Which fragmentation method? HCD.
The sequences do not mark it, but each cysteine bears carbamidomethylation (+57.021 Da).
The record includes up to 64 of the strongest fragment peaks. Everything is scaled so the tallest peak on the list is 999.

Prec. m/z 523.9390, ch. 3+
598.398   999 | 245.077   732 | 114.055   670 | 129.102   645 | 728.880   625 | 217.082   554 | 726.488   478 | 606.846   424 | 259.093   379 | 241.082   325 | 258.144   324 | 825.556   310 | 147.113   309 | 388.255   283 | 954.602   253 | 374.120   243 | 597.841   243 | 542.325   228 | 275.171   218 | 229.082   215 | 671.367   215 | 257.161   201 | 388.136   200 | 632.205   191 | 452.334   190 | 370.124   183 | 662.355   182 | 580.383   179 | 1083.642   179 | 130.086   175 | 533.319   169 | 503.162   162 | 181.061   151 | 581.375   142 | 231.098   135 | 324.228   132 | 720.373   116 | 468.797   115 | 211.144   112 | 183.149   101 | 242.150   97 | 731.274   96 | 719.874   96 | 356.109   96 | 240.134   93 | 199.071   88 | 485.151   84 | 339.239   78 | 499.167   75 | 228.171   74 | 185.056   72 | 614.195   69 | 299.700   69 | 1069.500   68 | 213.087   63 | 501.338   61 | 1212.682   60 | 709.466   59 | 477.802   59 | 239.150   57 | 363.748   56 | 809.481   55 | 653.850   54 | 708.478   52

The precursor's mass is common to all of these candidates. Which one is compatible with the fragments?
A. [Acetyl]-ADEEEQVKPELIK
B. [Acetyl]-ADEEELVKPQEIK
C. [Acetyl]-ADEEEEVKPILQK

Chosen: C ([Acetyl]-ADEEEEVKPILQK). How many b and y ions does each candidate match? 11 for A, 11 for B and 19 for C.

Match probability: 99%
Ion assignments:
m/z 114.055: b1
m/z 129.102: y1-H2O
m/z 130.086: y1-NH3
m/z 147.113: y1
m/z 183.149: int(PI-CO)
m/z 211.144: int(PI)
m/z 217.082: int(DE-CO)
m/z 228.171: int(VK)
m/z 229.082: b2
m/z 231.098: int(EE-CO)
m/z 241.082: int(EE-H2O)
m/z 242.150: int(LQ)
m/z 245.077: int(DE)
m/z 257.161: y2-H2O
m/z 258.144: y2-NH3
m/z 259.093: int(EE)
m/z 275.171: y2
m/z 299.700: y5²⁺
m/z 324.228: int(PIL)
m/z 339.239: int(KPI)
m/z 356.109: int(DEE-H2O)
m/z 363.748: y6²⁺
m/z 370.124: int(EEE-H2O)
m/z 374.120: int(DEE)
m/z 388.136: int(EEE)
m/z 388.255: y3
m/z 468.797: y8-H2O²⁺
m/z 477.802: y8²⁺
m/z 501.338: y4
m/z 503.162: int(DEEE)
m/z 533.319: y9-H2O²⁺
m/z 542.325: y9²⁺
m/z 597.841: y10-H2O²⁺
m/z 598.398: y5
m/z 606.846: y10²⁺
m/z 671.367: y11²⁺
m/z 709.466: y6-NH3
m/z 719.874: y12-H2O²⁺
m/z 720.373: y12-NH3²⁺
m/z 726.488: y6
m/z 728.880: y12²⁺
m/z 825.556: y7
m/z 954.602: y8
m/z 1083.642: y9
m/z 1212.682: y10